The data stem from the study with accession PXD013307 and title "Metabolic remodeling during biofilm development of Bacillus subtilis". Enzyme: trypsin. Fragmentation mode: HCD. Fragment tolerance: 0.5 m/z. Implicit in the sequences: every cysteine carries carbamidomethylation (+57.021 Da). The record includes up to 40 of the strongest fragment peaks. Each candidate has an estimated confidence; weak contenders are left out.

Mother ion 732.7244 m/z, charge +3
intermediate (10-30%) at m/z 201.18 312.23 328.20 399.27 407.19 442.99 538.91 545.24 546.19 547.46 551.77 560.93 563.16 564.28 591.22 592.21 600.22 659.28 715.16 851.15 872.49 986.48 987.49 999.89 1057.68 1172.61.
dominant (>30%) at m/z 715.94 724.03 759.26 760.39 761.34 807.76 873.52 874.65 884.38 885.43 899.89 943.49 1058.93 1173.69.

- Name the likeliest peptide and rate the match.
  VVLSPSPSPDDAFPLIEREK
Estimated probability: 99%

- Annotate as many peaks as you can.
  y14++ = 807.76 | y16++ = 899.89 | y7 = 884.38 | y13++ = 759.26 | y15++ = 851.15 | y7++ = 442.99 | b4 = 399.27 | b3 = 312.23 | y18++ = 999.89 | y14+++ or b11-H2O++ = 538.91 | y16+++ or y10-H2O++ = 600.22 | y9++ = 551.77